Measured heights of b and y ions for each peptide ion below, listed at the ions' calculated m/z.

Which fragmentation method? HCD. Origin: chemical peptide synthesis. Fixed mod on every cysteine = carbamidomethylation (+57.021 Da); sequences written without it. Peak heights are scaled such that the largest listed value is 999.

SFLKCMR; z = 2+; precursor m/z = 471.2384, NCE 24
175.119,70 y(1)
235.108,759 b(2)
297.646,100 y(4)(2+)
306.159,60 y(2)
348.192,130 b(3)
354.188,909 y(5)(2+)
427.722,360 y(6)(2+)
466.190,699 y(3)
476.287,10 b(4)
594.285,949 y(4)
636.317,20 b(5)
707.369,999 y(5)
767.358,20 b(6)

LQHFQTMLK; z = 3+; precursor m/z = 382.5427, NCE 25
147.113,963 y(1)
242.150,71 b(2)
260.197,678 y(2)
263.642,36 b(4)(2+)
327.672,107 b(5)(2+)
378.195,71 b(6)(2+)
379.209,500 b(3)
384.210,71 y(6)(2+)
391.237,357 y(3)
452.739,785 y(7)(2+)
492.285,999 y(4)
500.258,571 b(8)(2+)
516.768,357 y(8)(2+)
526.277,107 b(4)
620.344,357 y(5)
654.336,107 b(5)
755.383,143 b(6)
767.412,785 y(6)
886.424,107 b(7)

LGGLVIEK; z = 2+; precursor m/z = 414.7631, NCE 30
147.113,90 y(1)
171.113,170 b(2)
228.134,180 b(3)
276.155,170 y(2)
341.218,50 b(4)
389.239,260 y(3)
440.287,90 b(5)
488.308,150 y(4)
601.392,40 y(5)
658.413,280 y(6)
715.435,999 y(7)

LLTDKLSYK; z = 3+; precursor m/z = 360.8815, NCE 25
147.113,250 y(1)
227.175,150 b(2)
310.176,50 y(2)
319.697,100 y(5)(2+)
377.211,110 y(6)(2+)
397.208,150 y(3)
427.735,999 y(7)(2+)
484.277,519 y(8)(2+)
510.292,160 y(4)
571.345,20 b(5)
638.387,170 y(5)
753.414,180 y(6)
854.462,150 y(7)

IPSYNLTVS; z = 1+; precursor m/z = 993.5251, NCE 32
211.144,140 b(2)
298.176,180 b(3)
461.239,130 b(4)
575.282,999 b(5)
688.366,330 b(6)
789.414,150 b(7)
880.441,60 y(8)
888.483,130 b(8)

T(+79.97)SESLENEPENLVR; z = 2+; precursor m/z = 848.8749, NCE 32
175.119,130 y(1)
274.187,90 y(2)
387.271,40 y(3)
398.096,30 b(3)
501.314,90 y(4)
630.357,30 y(5)
727.410,999 y(6)
856.452,220 y(7)
970.495,589 y(8)
1099.538,589 y(9)
1212.622,220 y(10)
1299.654,709 y(11)
1515.729,50 y(13)